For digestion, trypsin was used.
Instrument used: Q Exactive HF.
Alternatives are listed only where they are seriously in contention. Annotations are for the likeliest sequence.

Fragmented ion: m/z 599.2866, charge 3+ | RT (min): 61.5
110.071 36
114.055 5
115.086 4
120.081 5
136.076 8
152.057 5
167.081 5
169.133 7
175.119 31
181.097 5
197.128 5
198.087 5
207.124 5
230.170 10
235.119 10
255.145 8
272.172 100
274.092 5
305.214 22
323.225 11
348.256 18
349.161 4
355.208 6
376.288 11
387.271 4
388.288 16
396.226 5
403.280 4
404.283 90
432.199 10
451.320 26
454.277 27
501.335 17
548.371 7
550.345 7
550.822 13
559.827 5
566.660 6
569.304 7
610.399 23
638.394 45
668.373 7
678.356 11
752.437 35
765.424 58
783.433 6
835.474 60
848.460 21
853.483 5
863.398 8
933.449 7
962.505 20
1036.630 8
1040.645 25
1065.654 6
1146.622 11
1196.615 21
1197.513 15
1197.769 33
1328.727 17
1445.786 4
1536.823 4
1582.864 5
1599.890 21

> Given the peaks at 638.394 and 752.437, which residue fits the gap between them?
Gap of 114.043 observed, consistent with residue mass 114.043 for asparagine (N).

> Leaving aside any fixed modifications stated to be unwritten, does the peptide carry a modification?
Yes, record a TMTpro tag on the N-terminus, phosphorylation on T5 and phosphorylation on T10.

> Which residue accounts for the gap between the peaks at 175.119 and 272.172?
They sit 97.053 apart, and that matches proline (P) (residue mass 97.053).

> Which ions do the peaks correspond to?
175.119 → y(1) +R
272.172 → y(2) +P
863.398 → y(7)
404.283 → b(1) +(+304.21)-V
501.335 → b(2) +P
638.394 → b(3) +H
752.437 → b(4) +N
933.449 → b(5) +T(+79.97)
255.145 → y(2)-NH3
355.208 → y(3)-H3PO4
454.277 → y(4)-H3PO4
569.304 → y(5)-H3PO4
668.373 → y(6)-H3PO4
765.424 → y(7)-H3PO4
835.474 → b(5)-H3PO4
1146.622 → b(8)-H3PO4
376.288 → a(1)
610.399 → a(3)
169.133 → internal PV-CO
197.128 → internal PV
207.124 → internal PH-CO
235.119 → internal PH
349.161 → internal PHN
110.071 → immonium H
305.214 → tag ion

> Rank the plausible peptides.
(+304.21)-VPHNT(+79.97)PVDVT(+79.97)PR - 0.99